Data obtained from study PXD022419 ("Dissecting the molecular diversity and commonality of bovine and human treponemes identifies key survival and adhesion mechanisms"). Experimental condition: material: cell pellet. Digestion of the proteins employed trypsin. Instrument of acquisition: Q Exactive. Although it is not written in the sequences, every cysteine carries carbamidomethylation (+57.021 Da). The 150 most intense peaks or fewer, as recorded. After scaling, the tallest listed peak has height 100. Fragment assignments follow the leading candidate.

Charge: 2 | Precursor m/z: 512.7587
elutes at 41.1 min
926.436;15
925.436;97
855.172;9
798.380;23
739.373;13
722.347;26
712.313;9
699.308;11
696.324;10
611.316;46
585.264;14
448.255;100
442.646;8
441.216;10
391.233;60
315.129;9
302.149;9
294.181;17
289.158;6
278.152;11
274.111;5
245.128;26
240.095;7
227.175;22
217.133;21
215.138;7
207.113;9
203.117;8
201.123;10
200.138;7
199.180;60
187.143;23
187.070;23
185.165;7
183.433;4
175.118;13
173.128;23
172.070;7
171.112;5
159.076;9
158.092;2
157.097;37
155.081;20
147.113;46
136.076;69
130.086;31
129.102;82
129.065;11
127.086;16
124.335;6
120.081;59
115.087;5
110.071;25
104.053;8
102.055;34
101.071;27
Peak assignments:
mz,ion
147.113,y1 +K
294.181,y2 +F
391.233,y3 +P
448.255,y4 +G
611.316,y5 +Y
739.373,y6 +Q
925.436,y8 +GE
157.097,b2 +VG
130.086,y1-NH3
722.347,y6-NH3
129.102,a2
127.086,int(GP-CO)
155.081,int(GP)
159.076,int(GE-CO)
187.070,int(GE)
217.133,int(PF-CO)
245.128,int(PF)
302.149,int(GPF)
315.129,int(GEQ)
101.071,Q immonium
102.055,E immonium
120.081,F immonium
136.076,Y immonium
926.436,y8 13C
What it could be:
  VGEQYGPFK (0.99)
Molecular formula: C48H69N11O14 | Monoisotopic mass: 1023.5025 Da | Mass error: +0.3 ppm | Bonds covered: 8 of 8 | Source protein: ATP-dependent 6-phosphofructokinase (pfkA, A0AA87TGX3) | Position in protein: 51-59 | Order not shown by the fragments: none